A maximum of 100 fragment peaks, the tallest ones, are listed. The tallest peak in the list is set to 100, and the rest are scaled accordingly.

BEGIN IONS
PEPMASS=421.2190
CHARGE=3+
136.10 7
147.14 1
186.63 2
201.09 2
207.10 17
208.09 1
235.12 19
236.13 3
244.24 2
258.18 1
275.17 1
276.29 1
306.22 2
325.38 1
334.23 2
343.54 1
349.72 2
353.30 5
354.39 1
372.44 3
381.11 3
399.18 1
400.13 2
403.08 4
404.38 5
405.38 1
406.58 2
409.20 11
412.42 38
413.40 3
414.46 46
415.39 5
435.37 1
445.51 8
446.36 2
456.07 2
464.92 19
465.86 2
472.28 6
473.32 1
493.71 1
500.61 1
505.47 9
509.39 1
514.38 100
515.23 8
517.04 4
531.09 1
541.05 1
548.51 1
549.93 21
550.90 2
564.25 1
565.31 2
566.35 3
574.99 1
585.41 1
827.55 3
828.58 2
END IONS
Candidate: YAVTPGGEDPKK
Conf.: secure, 99%
Other possibilities: none close
Theoretical neutral mass: 1260.6350 Da
Matched intensity: 55%
Backbone bonds with an ion: 4 of 11
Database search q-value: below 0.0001
Precursor neutral mass: 1260.635 Da
Ion assignments: 207.10 = a2, 235.12 = b2, 334.23 = b3, 372.44 = y3, 414.46 = y8^2, 464.92 = y9^2, 505.47 = y10-H2O^2, 514.38 = y10^2, 827.55 = y8, 828.58 = y8 13C

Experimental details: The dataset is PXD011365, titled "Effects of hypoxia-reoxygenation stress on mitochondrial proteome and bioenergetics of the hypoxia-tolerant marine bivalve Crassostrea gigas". The sample originates from Magallana gigas. Recorded for this sample: material: gill mitochondria; extract: phosphoprotein-enriched mitochondrial proteins. The proteins underwent trypsin digestion. Low-resolution MS/MS; allow 0.5 m/z on fragment masses.